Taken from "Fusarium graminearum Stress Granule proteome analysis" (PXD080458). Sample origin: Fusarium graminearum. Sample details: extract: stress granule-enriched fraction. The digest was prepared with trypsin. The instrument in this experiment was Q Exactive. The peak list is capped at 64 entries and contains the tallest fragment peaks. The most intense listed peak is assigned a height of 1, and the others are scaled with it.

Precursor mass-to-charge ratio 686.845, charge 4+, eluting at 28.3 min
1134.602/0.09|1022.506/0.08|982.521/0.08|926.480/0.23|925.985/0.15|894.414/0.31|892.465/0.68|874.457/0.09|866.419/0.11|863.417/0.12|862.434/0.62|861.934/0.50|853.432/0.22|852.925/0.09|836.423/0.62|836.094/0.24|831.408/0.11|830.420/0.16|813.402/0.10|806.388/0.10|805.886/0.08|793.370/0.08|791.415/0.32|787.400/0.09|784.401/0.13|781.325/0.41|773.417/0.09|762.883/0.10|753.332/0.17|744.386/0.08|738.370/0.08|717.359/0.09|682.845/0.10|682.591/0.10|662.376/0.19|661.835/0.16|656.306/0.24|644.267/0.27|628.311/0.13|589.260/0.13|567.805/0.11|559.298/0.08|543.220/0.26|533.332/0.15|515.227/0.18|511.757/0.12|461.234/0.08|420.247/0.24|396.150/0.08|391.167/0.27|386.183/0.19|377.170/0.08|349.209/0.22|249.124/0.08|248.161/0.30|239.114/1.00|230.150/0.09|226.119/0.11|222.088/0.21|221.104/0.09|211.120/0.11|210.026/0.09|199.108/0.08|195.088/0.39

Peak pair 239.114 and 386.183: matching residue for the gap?
The separation is 147.069, consistent with phenylalanine (F) at residue mass 147.068.

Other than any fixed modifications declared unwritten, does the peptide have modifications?
No reportable modification.

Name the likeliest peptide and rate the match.
THFEEHIKPTFQDNKTEEIATTK
Conf.: 0.99

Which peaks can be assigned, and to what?
y2 +TK = 248.161, y3 +T = 349.209, y4 +A = 420.247, y5 +I = 533.332, y6 +E = 662.376, y7 +E = 791.415, y8 +T = 892.465, y10 +NK = 1134.602, y10^2 = 567.805, y13^2 +FQD = 762.883, y14^2 +T = 813.402, y15^2 +P = 861.934, y16^2 +K = 925.985, y17^2 +I = 982.521, y21^3 = 836.094, b2 +TH = 239.114, b3 +F = 386.183, b4 +E = 515.227, b5 +E = 644.267, b6 +H = 781.325, b6^2 = 391.167, b7 +I = 894.414, b8 +K = 1022.506, b8^2 = 511.757, b13^2 = 805.886, y2-H2O = 230.150, y8-H2O = 874.457, y15-H2O^2 = 852.925, b2-H2O = 221.104, a2 = 211.120, a6 = 753.332, a7 = 866.419, precursor-NH3^4 = 682.591, PT internal = 199.108, TF internal = 249.124, EEH internal = 396.150, HFEE internal = 543.220, PTFQD internal = 589.260, precursor-NH3^4+i = 682.845, b13^2+i = 806.388, y21^3+i = 836.423, y15^2+i = 862.434, y16^2+i = 926.480